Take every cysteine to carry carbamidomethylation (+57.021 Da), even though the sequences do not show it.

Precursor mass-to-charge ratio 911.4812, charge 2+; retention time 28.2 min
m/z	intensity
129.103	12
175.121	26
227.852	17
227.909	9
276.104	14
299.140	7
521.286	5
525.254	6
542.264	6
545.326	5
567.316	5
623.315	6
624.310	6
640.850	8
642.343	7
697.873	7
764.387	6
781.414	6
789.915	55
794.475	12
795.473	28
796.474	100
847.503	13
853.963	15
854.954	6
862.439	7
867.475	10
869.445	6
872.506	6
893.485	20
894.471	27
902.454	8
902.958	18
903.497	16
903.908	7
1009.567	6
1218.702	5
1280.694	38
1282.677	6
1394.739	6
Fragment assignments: {"175.121": "y1 +R", "545.326": "y4 +AWI", "872.506": "y7 +EVV", "1009.567": "y8 +H", "1280.694": "y11 +PSS", "640.850": "y11 2+", "1394.739": "y12 +N", "697.873": "y12 2+", "789.915": "y14 2+ +PS", "853.963": "y15 2+ +K", "542.264": "b5", "902.958": "p-NH3 2+", "299.140": "PSN internal"}
Likeliest peptide: DKPSNPSSHEVVAWIR, 0.99
Elemental formula: C80H124N24O25
Calculated mass: 1820.9169 Da
Precursor error: +17.0 ppm
Bond coverage: 8 of 15
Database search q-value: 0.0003
Species: Homo sapiens
Termini: one end was not made by the enzyme
Order taken from the database: P3-S4, P6-S8, E10-V12, A13-I15

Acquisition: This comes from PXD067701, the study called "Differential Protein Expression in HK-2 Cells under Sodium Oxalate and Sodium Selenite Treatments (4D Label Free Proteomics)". The sample is from Homo sapiens. Sample conditions: strain: HK-2; material: cells; treatment: sodium oxalate. The digesting enzyme was trypsin. Spectra were acquired by HCD fragmentation; the instrument was Q Exactive.